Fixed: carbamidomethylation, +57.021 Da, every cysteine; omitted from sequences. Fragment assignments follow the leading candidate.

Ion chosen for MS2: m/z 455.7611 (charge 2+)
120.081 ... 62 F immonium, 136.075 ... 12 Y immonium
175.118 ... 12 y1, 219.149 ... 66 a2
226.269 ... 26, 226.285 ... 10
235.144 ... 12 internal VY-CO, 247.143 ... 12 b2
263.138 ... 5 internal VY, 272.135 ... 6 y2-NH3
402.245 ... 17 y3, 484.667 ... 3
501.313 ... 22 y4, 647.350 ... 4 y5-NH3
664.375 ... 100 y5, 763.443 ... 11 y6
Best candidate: FVYVLNR
Certainty: 99%
Runners-up: none
Molecular formula: C44H67N11O10
Calculated mass: 909.5072 Da
Precursor mass error: +0.4 ppm
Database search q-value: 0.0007
From protein: Splicing factor 3B subunit 3 (CHLRE_08g372800v5, A0A2K3DHC5)
Location: 139-145
Organism: Chlamydomonas reinhardtii
Precursor neutral mass: 909.508 Da
Order taken from the database: L5-N6

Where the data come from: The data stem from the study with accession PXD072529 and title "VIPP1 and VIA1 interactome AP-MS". The study covers Synechocystis sp. PCC 6803 and Chlamydomonas reinhardtii. The study identifies interaction partners of the chloroplast protein VIA1 and the thylakoid remodelling factor VIPP1, using FLAG and anti-VIPP1 co-immunoprecipitation with mass spectrometry in Chlamydomonas reinhardtii under standard and high light, in wild type and via1 backgrounds, with bead-only or untagged controls. A FLAG IP of a tagged VIA1 ortholog in Synechocystis sp. PCC 6803 tests conservation. Digitonin lysis, anti-VIPP1 (Protein A Dynabeads) or anti-FLAG M2 immunoprecipitation, SDS-PAGE, in-gel reduction, alkylation and trypsin digestion; nano-LC C18 with Orbitrap Exploris 480 FAIMS DDA or Orbitrap Astral DIA. Recorded for this sample: extract: co-immunoprecipitation eluate, in-gel trypsin digest. Enzymatic digestion was performed using trypsin. Fragmented by HCD.